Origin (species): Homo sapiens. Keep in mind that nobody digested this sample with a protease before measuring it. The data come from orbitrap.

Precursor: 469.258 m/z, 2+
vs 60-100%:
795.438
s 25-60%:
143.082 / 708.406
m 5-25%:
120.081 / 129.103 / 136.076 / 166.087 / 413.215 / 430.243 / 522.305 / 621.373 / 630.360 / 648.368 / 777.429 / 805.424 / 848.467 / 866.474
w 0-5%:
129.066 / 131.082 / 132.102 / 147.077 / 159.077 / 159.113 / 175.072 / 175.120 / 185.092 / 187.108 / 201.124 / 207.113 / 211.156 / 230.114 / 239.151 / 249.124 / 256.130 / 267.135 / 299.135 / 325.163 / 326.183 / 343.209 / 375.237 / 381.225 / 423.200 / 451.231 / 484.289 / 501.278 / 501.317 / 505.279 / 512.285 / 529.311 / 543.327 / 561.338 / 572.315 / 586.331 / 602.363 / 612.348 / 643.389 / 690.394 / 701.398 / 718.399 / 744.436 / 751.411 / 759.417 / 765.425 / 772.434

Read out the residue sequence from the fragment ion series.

Neutral precursor mass: 936.501 Da, from m/z 469.258 at charge 2+.

The y ions, taken from the C-terminus, build up from water plus a proton (19.018):
y1 166.087: +147.069 = F
y2 267.135: +101.048 = T
y4 522.305: +255.170 = tentatively R + V, order unknown
y5 621.373: +99.068 = V
y6 708.406: +87.033 = S
y7 795.438: +87.032 = S
y8 866.474: +71.036 = A
Difference between MH+ and the last y ion: 71.03 = A

Take a proton (1.007) as the start and read the b series from the N-terminus:
b2 143.082: +142.075 = possibly A + A
b3 230.114: +87.032 = S
b? 572.315: +342.201 = residues left unassigned
b? 772.434: +200.119 = tentatively L/I + S, or T + V, order unknown
Difference between MH+ less water and the last b ion: 147.06 = F

Given the precursor mass, the b ion at 572.315 and the y ion at 522.305 break bonds that are 156.10 apart: R
Given the precursor mass, the b ion at 572.315 and the y ion at 267.135 break bonds that are 99.07 apart: V

The matched peptide reads AASSVRVTF and has a calculated mass of 936.503 Da.

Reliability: secure
Annotation: 166.087 y1; 267.135 y2; 522.305 y4; 621.373 y5; 708.406 y6; 795.438 y7; 866.474 y8; 143.082 b2; 230.114 b3; 572.315 b6; 772.434 b8; 249.124 y2-H2O; 505.279 y4-NH3; 690.394 y6-H2O; 777.429 y7-H2O; 848.467 y8-H2O; 299.135 b4-H2O; 744.436 a8; 131.082 AS-CO internal; 147.077 SS-CO internal; 159.077 AS internal; 159.113 SV-CO internal; 175.072 SS internal; 187.108 SV internal; 201.124 VT internal; 343.209 SVR internal; 430.243 SSVR internal; 120.081 imm(F)